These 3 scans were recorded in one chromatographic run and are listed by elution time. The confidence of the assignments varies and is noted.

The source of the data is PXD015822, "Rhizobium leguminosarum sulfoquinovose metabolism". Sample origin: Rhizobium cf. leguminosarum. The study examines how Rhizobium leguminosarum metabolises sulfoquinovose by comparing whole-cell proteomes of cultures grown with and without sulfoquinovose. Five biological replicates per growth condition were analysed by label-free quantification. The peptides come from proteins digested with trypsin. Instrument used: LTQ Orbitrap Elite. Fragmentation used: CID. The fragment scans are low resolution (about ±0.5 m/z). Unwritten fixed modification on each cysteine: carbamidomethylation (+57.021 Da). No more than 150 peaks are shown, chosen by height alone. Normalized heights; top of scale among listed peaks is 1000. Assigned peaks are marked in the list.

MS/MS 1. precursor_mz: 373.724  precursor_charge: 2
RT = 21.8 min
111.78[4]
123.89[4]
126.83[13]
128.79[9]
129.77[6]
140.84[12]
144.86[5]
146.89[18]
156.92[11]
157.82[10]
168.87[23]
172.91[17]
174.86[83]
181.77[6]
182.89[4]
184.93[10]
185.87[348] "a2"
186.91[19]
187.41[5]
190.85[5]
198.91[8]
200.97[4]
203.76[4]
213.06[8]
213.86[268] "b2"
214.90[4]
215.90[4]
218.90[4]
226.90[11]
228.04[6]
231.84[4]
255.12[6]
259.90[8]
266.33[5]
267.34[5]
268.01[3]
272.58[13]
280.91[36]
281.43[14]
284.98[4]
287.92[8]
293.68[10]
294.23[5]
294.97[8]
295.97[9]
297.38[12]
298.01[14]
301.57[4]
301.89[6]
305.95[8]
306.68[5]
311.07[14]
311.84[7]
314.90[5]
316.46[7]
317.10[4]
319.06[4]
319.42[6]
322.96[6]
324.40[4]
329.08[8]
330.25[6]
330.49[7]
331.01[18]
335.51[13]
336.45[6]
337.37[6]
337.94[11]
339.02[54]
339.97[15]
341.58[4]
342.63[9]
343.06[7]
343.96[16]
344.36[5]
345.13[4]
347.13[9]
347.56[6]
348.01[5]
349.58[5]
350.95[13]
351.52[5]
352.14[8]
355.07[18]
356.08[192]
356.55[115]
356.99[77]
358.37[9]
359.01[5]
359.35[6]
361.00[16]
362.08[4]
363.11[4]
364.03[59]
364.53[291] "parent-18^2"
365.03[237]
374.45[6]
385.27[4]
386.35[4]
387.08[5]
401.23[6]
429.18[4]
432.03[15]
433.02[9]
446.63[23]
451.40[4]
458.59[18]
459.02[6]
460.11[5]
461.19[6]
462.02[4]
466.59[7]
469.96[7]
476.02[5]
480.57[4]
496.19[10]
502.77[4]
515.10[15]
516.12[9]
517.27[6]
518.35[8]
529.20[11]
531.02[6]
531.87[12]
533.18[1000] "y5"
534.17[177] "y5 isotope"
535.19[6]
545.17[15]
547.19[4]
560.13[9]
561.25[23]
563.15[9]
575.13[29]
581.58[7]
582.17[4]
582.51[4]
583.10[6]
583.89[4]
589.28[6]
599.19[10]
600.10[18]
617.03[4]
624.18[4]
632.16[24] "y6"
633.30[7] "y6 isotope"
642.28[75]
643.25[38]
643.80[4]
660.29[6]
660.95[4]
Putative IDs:
1) NVTTALK	weak

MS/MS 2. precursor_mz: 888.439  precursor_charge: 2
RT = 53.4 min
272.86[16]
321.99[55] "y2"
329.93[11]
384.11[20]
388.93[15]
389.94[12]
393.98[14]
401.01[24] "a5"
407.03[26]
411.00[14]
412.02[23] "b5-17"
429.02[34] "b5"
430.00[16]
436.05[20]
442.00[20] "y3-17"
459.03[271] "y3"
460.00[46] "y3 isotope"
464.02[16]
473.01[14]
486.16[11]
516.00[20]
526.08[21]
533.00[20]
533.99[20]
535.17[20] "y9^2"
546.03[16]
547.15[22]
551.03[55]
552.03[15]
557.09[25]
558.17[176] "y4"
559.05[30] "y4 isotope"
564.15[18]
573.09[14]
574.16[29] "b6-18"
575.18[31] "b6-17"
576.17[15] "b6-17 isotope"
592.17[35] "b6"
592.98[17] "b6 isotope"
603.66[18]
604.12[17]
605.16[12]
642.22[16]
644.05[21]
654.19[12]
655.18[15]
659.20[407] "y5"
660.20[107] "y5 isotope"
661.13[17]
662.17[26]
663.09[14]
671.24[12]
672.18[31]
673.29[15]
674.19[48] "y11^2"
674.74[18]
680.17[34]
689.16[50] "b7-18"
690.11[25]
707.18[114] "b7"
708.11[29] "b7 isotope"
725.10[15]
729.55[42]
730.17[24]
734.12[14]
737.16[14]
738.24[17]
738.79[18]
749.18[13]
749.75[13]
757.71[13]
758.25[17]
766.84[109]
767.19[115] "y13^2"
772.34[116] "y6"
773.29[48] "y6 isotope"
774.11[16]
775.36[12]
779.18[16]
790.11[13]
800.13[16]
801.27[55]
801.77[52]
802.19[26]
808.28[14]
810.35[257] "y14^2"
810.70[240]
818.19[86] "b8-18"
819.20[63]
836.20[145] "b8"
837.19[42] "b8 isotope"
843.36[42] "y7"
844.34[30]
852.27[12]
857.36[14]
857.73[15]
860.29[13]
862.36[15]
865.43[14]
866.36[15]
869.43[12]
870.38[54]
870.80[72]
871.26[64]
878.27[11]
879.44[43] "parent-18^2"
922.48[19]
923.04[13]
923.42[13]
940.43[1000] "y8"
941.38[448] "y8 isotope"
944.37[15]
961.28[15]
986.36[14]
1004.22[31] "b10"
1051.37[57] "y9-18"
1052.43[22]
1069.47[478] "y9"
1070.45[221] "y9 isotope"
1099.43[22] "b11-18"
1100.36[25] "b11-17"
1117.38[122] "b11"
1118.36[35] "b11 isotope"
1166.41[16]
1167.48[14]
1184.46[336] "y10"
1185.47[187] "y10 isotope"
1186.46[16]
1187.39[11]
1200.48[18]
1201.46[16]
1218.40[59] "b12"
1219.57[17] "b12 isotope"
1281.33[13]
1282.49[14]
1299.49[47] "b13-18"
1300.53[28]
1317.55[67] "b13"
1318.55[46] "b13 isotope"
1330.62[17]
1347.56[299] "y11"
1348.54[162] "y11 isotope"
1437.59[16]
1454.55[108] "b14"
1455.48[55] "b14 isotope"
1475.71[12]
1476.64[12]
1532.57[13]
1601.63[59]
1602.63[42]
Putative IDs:
1) GVSGQYDEPALTVHFR	very strong
Calculated monoisotopic mass: 1774.8638 Da; Bonds covered: 12 of 15; Order not shown by the fragments: G1-V2, G4-Q5, F15-R16

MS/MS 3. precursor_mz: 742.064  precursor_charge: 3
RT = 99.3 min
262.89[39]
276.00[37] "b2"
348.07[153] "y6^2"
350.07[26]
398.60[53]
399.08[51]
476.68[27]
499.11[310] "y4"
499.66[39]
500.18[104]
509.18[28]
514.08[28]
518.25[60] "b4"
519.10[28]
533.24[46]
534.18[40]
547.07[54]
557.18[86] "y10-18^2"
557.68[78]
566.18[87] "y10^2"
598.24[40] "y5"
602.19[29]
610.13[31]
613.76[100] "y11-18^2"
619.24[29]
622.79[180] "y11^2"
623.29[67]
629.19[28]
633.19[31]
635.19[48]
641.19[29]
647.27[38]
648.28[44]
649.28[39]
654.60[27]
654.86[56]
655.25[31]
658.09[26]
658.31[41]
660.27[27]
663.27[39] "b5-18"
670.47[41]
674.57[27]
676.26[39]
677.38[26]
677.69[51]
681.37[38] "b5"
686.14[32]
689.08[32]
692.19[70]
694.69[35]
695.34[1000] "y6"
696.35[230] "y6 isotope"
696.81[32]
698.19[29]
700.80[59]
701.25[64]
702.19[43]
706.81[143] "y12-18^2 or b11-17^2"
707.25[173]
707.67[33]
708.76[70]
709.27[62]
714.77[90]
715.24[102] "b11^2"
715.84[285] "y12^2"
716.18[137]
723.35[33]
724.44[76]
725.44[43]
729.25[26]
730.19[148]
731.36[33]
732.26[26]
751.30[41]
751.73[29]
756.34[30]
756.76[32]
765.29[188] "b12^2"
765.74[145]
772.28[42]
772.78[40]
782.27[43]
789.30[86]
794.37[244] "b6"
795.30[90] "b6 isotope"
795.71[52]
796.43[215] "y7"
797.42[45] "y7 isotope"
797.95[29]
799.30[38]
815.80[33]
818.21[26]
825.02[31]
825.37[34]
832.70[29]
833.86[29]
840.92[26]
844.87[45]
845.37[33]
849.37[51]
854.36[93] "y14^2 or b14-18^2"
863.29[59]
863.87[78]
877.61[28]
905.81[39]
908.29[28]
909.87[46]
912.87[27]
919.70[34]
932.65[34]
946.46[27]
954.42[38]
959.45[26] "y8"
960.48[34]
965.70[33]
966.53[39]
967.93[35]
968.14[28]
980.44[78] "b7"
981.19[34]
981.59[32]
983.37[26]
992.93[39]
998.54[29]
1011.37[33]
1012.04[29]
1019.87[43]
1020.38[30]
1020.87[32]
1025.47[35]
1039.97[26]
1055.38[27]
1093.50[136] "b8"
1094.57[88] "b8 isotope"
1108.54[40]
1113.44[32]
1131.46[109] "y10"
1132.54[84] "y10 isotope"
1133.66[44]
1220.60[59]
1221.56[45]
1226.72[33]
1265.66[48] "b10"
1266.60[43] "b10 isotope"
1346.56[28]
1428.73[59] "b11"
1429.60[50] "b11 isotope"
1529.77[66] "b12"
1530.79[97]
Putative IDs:
1) FKLEYIWLDGYTPVPNLR	very strong
Calculated monoisotopic mass: 2223.1728 Da; Bonds covered: 11 of 17; Order not shown by the fragments: F1-K2, L3-E4, D9-G10, P15-R18